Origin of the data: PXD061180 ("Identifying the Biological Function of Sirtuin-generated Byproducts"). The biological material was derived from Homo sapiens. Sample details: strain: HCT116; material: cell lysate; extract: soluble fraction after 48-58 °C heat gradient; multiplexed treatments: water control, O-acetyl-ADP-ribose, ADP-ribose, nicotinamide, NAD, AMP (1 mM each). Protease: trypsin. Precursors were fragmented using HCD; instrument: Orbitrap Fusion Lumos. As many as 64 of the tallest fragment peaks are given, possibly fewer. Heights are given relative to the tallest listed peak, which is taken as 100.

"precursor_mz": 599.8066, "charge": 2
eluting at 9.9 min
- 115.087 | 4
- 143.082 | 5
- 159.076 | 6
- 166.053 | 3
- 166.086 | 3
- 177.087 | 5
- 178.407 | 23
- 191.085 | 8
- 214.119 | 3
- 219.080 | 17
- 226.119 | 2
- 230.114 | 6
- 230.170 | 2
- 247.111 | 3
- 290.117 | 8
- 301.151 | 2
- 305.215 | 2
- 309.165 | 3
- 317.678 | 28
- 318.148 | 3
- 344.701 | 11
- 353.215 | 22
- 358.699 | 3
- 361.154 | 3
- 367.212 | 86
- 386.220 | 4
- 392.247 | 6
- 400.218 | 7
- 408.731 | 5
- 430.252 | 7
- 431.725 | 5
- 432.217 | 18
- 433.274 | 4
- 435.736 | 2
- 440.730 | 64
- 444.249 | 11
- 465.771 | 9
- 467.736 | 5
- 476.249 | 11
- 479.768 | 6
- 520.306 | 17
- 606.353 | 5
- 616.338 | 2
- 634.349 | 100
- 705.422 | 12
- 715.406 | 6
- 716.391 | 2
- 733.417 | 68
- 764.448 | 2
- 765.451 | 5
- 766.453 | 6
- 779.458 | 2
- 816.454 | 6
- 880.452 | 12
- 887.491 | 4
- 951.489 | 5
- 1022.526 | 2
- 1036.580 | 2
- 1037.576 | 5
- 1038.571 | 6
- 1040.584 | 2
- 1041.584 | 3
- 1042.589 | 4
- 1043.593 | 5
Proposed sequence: [TMTpro]-SQNVM[Oxidation]AAAS
Probability: 99%
Modified residues: a TMTpro tag on the N-terminus and oxidation on M5
Theoretical neutral mass: 1197.5984 Da
Share of listed intensity explained: 40%
Bond coverage: 7 of 8
Protein: T-complex protein 1 subunit alpha (TCP1, P17987)
Taxon: Homo sapiens
Neutral mass: 1197.599 Da
Specificity: one end was not made by the enzyme
Order not fixed by the main ion series: A8-S9
Ion assignments:
- 115.087 | 4 unknown
- 143.082 | 5 unknown
- 159.076 | 6 y2-H2O
- 166.053 | 3 unknown
- 166.086 | 3 unknown
- 177.087 | 5 y2
- 178.407 | 23 unknown
- 191.085 | 8 unknown
- 214.119 | 3 internal-AAA
- 219.080 | 17 unknown
- 226.119 | 2 unknown
- 230.114 | 6 y3-H2O
- 230.170 | 2 unknown
- 247.111 | 3 unknown
- 290.117 | 8 internal-M[Oxidation]AA
- 301.151 | 2 y4-H2O
- 305.215 | 2 cleaved tag
- 309.165 | 3 unknown
- 317.678 | 28 unknown
- 318.148 | 3 internal-VM[Oxidation]A
- 344.701 | 11 unknown
- 353.215 | 22 unknown
- 358.699 | 3 unknown
- 361.154 | 3 internal-NVM[Oxidation]
- 367.212 | 86 unknown
- 386.220 | 4 unknown
- 392.247 | 6 b1
- 400.218 | 7 unknown
- 408.731 | 5 unknown
- 430.252 | 7 unknown
- 431.725 | 5 unknown
- 432.217 | 18 unknown
- 433.274 | 4 unknown
- 435.736 | 2 unknown
- 440.730 | 64 unknown
- 444.249 | 11 unknown
- 465.771 | 9 unknown
- 467.736 | 5 unknown
- 476.249 | 11 unknown
- 479.768 | 6 unknown
- 520.306 | 17 b2
- 606.353 | 5 a3
- 616.338 | 2 b3-H2O
- 634.349 | 100 b3
- 705.422 | 12 a4
- 715.406 | 6 b4-H2O
- 716.391 | 2 b4-NH3
- 733.417 | 68 b4
- 764.448 | 2 unknown
- 765.451 | 5 unknown
- 766.453 | 6 unknown
- 779.458 | 2 unknown
- 816.454 | 6 b5-CH4SO
- 880.452 | 12 b5
- 887.491 | 4 b6-CH4SO
- 951.489 | 5 b6
- 1022.526 | 2 b7
- 1036.580 | 2 unknown
- 1037.576 | 5 unknown
- 1038.571 | 6 unknown
- 1040.584 | 2 unknown
- 1041.584 | 3 unknown
- 1042.589 | 4 unknown
- 1043.593 | 5 unknown